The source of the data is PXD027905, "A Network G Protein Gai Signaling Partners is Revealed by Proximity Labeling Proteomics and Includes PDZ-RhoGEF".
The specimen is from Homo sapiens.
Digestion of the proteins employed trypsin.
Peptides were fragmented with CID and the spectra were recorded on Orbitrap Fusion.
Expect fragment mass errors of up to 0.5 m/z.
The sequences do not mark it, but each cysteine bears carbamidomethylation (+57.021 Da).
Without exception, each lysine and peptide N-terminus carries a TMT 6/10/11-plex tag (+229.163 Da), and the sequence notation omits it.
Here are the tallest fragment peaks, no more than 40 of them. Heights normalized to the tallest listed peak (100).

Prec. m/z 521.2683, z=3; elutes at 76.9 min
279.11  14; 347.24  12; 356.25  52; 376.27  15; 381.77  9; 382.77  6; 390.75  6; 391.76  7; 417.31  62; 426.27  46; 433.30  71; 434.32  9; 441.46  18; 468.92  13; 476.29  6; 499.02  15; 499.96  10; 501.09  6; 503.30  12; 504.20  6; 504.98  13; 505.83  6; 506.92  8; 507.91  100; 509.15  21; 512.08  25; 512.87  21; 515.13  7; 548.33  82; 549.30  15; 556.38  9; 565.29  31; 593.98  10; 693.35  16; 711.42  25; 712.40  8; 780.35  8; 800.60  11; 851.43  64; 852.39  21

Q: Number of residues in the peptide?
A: Length: 10 residues.

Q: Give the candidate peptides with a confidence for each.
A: GYDQSAYDGK
Confidence: high, 99%

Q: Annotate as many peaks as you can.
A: 356.25 is y4++, 376.27 is y1, 381.77 is b5-H2O++, 390.75 is b5++, 391.76 is y5++, 417.31 is b6-H2O++, 426.27 is b6++, 433.30 is y2, 434.32 is y2 isotope, 507.91 is b7++, 548.33 is y3, 549.30 is y3 isotope, 556.38 is b8-H2O++, 565.29 is b3 or b8++, 593.98 is b9++, 693.35 is b4, 711.42 is y4, 712.40 is y4 isotope, 780.35 is b5, 851.43 is b6, 852.39 is b6 isotope

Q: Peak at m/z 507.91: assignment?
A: At m/z 507.91 the ion is b7++, which denotes the first 7 residues (GYDQSAY), charge 2+.

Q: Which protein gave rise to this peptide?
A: HLA class I histocompatibility antigen, C alpha chain (HLA-C, P10321), residues 136 to 145.